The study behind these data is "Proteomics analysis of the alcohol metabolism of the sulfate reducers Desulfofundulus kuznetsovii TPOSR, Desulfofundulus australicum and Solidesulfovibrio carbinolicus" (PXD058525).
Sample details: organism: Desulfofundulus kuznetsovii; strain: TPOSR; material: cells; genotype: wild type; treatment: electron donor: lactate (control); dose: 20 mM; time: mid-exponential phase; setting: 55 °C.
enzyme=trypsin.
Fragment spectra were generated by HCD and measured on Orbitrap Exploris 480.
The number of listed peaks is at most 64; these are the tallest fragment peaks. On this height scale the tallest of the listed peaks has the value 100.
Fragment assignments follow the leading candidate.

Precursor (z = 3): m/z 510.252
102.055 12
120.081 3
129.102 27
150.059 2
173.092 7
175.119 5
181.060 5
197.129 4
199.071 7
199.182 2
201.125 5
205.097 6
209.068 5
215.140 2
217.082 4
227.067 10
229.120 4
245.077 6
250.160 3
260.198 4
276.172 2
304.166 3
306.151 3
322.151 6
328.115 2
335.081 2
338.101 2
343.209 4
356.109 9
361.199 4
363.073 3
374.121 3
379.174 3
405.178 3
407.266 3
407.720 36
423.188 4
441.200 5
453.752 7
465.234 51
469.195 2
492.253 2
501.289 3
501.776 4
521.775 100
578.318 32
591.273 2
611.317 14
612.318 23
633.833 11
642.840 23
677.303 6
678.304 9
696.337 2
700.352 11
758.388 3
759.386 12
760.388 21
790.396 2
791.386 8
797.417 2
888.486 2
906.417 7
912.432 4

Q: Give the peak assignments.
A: y(8)(2+) (521.775), y(7)(2+) (465.234), y(6)(2+) (407.720), y(9)(2+) (578.318), y(10)(2+) (642.840), a(1) (102.055), y(10)-18(2+) (633.833), y(11)(2+) (700.352), b(2)-18 (227.067), b(3)-18 (356.109), b(2) (245.077), internal-ID-28 (201.125), y(1) (175.119), y(7)-17 (912.432), internal-ID (229.120), y(3) (343.209), a(2) (217.082), y(4)(2+) (250.160), b(3) (374.121), b(4)-18 (469.195)

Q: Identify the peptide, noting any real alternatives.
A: {"EDEIIDWERPAR": "99%"}

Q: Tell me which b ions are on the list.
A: b2 and b3.

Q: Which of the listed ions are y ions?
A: y1, y3, y4, y6, y7, y8, y9, y10 and y11.

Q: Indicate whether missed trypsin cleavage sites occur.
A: No, none.